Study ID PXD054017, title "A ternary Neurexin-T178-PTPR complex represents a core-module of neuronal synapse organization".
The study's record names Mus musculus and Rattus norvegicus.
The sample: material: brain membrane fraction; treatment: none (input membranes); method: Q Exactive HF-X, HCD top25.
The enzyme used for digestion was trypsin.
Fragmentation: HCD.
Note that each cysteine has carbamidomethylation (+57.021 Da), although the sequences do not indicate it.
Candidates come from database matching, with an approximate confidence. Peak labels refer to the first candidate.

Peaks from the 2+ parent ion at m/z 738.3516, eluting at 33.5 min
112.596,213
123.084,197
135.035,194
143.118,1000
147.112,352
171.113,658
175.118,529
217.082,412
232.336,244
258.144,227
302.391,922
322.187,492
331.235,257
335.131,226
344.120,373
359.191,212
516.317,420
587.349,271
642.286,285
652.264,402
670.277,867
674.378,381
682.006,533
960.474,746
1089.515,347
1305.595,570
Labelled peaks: 143.118 = a2; 147.112 = y1; 171.113 = b2; 217.082 = int(SE); 258.144 = b3; 331.235 = y3; 516.317 = y6; 587.349 = y7; 670.277 = b7-NH3; 674.378 = y8; 960.474 = y11; 1089.515 = y12; 1305.595 = y14
Possible peptides:
  AVSEEGNDSAGGAALK 99%
Modifications: none
Molecular formula: C59H98N18O26
Calculated monoisotopic mass: 1474.6900 Da
Error: -0.9 ppm
Explained intensity: 57%
Cleavages seen: 9 of 15
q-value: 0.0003
Measured neutral mass: 1474.689 Da
Order not shown by the fragments: A1-V2, G6-D8, G11-A13, A14-L15